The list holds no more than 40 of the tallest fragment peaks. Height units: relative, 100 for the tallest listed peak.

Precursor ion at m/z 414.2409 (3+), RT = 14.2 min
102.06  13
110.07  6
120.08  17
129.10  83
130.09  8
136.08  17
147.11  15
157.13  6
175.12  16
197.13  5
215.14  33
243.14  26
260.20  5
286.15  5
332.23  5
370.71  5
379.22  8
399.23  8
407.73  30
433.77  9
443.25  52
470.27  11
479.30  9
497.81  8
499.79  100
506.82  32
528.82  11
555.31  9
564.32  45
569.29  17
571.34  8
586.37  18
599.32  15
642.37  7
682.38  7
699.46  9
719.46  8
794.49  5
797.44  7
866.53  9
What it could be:
* LELAGPETVRR (near certain)
Modifications: none; Elemental formula: C53H93N17O17; Precursor mass error: +5.9 ppm; Matched intensity: 50%; Bonds covered: 6 of 10; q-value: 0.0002; Order taken from the database: P6-R10
Matched peaks: [(102.06, "imm. E"), (175.12, "y1"), (215.14, "a2"), (243.14, "b2"), (370.71, "y6-NH3++"), (379.22, "y6++"), (407.73, "y7++"), (443.25, "y8++"), (499.79, "y9++"), (555.31, "y10-H2O++"), (564.32, "y10++"), (642.37, "y5-H2O"), (797.44, "y7-NH3")]

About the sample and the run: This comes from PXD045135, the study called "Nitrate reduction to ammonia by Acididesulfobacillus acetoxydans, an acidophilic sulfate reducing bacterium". The sample comes from Acididesulfobacillus acetoxydans. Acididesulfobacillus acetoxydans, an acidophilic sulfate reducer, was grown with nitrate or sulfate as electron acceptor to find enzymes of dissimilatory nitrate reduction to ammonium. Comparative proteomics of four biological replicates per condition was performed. Recorded for this sample: strain: DSM 29876; material: cells; medium: anoxic basal medium with glycerol and yeast extract; time: mid-exponential phase; treatment: nitrate as electron acceptor (20 mM nitrate). Cleavage enzyme: trypsin. Note that the data were acquired on Orbitrap Exploris 480 with HCD fragmentation.